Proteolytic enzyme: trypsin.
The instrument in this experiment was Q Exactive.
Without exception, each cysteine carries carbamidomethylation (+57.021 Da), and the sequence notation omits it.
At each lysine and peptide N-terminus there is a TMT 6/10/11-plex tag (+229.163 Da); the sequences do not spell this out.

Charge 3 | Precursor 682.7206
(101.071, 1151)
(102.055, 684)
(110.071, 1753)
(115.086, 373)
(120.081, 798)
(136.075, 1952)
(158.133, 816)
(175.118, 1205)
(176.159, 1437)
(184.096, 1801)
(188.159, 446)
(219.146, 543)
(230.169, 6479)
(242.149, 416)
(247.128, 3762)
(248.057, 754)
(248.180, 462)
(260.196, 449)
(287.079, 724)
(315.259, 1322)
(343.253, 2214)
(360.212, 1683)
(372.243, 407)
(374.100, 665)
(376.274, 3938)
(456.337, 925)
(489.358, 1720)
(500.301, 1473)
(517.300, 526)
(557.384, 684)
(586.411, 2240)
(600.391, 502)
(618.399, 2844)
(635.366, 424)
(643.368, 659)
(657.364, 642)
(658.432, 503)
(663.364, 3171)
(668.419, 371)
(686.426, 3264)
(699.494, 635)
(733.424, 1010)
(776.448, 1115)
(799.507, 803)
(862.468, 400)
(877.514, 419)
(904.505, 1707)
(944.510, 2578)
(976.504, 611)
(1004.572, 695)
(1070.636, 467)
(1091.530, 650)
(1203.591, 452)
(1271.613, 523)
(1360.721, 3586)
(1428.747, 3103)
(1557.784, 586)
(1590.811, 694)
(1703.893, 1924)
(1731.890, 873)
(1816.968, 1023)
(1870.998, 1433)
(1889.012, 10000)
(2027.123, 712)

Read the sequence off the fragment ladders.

Neutral precursor mass: 2045.140 Da, from m/z 682.7206 at charge 3+.

y ladder as read from the C-terminus, with water plus a proton (19.018) as the base:
y1 376.274: +357.256 = K(+229.16)
y2 489.358: +113.084 = L/I
y3 618.399: +129.041 = E
y4 733.424: +115.025 = D
y5 862.468: +129.044 = E
y6 976.504: +114.036 = N
y7 1091.530: +115.026 = D
y9 1360.721: +269.191 = a gap that could be L/I + R
y11 1590.811: +230.090 = a gap that could be E + T, or M + V
y12 1703.893: +113.082 = L/I
Subtracting the last y ion from MH+: 342.25 = L/I with the terminal +229.16

The b series goes from the N-terminus, and its starting value is a proton (1.007):
b1 343.253: +342.246 = L/I with the terminal +229.16
b2 456.337: +113.084 = L/I
b3 557.384: +101.047 = T
b4 686.426: +129.042 = E
b5 799.507: +113.081 = L/I
b7 1070.636: +271.129 = a gap that could be D + R
b 1428.747: +358.111 = a gap of unknown composition
b 1557.784: +129.037 = E
Gap between the last b ion and the whole peptide (MH+, less water): 470.35 = a gap that could be K(+229.16) + L/I

Given the precursor mass, the b ion at 799.507 and the y ion at 1091.530 break bonds that are 156.12 apart: R

Matched peptide: ILTEIRDNEDELK. Calculated mass: 2045.141 Da. The steps do not tell L from I, so the letters chosen there are not shown by the ladders.

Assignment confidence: 0.99
Peak annotations: 230.169 [tag ion], 376.274 [y1], 1360.721 [y9], 686.426 [b4], 1428.747 [b10], 618.399 [y3], 343.253 [b1], 1703.893 [y12], 489.358 [y2], 315.259 [a1], 733.424 [y4], 456.337 [b2], 799.507 [b5], 1590.811 [y11], 102.055 [imm E], 557.384 [b3], 1091.530 [y7], 657.364 [b9++], 976.504 [y6], 1557.784 [b11], 658.432 [a4], 600.391 [y3-H2O], 1070.636 [b7], 862.468 [y5], 668.419 [b4-H2O]